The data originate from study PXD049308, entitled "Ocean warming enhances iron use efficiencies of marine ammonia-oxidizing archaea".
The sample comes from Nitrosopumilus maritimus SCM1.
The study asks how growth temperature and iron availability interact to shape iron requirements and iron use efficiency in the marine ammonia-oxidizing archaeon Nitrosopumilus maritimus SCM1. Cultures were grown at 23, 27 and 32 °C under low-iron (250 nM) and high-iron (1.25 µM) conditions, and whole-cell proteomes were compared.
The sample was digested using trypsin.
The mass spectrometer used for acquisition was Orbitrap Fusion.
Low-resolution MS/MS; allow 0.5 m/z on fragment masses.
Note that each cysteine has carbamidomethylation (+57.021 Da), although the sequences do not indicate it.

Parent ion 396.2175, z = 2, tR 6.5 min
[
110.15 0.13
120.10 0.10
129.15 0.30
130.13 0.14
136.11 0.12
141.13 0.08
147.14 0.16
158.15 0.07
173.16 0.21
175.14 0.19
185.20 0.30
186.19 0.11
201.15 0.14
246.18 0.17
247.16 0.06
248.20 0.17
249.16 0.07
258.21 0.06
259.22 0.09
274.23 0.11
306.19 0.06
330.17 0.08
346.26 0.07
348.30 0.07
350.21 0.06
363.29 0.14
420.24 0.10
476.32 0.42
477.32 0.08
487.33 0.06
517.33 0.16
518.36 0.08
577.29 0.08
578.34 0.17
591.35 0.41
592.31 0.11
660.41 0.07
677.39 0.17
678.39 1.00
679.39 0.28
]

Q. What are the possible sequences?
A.
  ISDLTSR - confident

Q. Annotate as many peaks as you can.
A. 678.39 y6 | 476.32 y4 | 591.35 y5 | 679.39 y6 13C | 173.16 a2 | 175.14 y1 | 363.29 y3 | 201.15 b2 | 592.31 y5 13C | 477.32 y4 13C | 346.26 y3-NH3 | 660.41 y6-H2O | 158.15 y1-NH3

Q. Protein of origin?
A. Serine--pyruvate transaminase (Nmar_1731, A9A2V0), residues 150 to 156.

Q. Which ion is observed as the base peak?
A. The peak at m/z 678.39 is the ion y6, which here means the last 6 residues (SDLTSR), charge 1+.